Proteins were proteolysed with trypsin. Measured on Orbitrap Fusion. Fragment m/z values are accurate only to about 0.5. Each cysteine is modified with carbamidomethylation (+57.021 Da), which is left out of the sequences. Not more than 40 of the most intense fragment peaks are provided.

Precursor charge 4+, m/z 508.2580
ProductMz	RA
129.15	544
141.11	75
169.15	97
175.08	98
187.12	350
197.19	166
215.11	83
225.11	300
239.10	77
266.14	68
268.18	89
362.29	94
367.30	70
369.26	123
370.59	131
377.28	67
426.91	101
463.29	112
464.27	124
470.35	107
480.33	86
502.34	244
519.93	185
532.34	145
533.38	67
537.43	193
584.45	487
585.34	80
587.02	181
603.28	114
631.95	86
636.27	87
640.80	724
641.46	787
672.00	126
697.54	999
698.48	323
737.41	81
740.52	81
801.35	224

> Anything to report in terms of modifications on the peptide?
Modifications to report: none.

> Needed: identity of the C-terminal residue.
Residue: arginine (R).

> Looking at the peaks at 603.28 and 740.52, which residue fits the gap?
The observed gap, 137.24, agrees with the residue mass of histidine (H), 137.06.

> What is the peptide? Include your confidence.
SHTHKPAVVAFDHAYHGR
Confidence in the match: 99%
Other contenders: -

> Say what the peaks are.
175.08 y1
197.19 a2
215.11 y2-NH3
225.11 b2
369.26 y3
463.29 b4
470.35 b9-H2O^2
532.34 y4
533.38 y4 M+1
537.43 y9^2
587.02 y10^2
603.28 y5
636.27 y11^2
672.00 y12^2
740.52 y6